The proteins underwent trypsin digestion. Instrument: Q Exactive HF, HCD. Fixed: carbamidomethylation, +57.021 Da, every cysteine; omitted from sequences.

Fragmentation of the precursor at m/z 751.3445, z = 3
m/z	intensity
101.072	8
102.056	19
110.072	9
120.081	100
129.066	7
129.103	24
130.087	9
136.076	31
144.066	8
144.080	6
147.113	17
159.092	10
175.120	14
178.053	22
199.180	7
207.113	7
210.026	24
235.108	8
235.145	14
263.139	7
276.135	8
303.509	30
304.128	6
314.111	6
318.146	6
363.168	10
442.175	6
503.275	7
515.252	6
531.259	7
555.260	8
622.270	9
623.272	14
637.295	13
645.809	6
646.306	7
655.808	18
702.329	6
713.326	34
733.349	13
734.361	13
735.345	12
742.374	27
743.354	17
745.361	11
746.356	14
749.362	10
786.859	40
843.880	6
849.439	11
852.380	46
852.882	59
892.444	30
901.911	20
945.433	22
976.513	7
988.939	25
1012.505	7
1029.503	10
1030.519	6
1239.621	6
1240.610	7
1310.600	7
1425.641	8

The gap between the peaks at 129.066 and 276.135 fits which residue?
Subtraction gives 147.069, which matches the residue mass of phenylalanine (F) (147.068).

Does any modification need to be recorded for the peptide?
Nope.

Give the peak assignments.
101.072 -> a2; 102.056 -> E immonium; 110.072 -> H immonium; 120.081 -> F immonium; 129.066 -> b2; 129.103 -> y1-H2O; 130.087 -> y1-NH3; 136.076 -> Y immonium; 147.113 -> y1; 207.113 -> int(FS-CO); 235.108 -> int(FS); 276.135 -> b3; 318.146 -> int(SVM); 363.168 -> b4; 515.252 -> y8 2+; 531.259 -> b6-H2O; 655.808 -> y11 2+; 713.326 -> y12 2+; 786.859 -> y13 2+; 852.380 -> y14 2+; 852.882 -> y14 2+ isotope; 892.444 -> y7; 901.911 -> y15 2+; 945.433 -> y16 2+; 988.939 -> y17 2+; 1029.503 -> y8; 1425.641 -> y12

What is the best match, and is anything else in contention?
{"AGFSSVMFDGSHHPYEENIK": "almost certain"}

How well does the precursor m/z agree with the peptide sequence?
theoretical_mz=751.3407; error=+5.0 ppm.

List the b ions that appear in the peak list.
b2, b3 and b4.

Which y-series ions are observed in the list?
y1, y7, y8, y11, y12, y13, y14, y15, y16 and y17.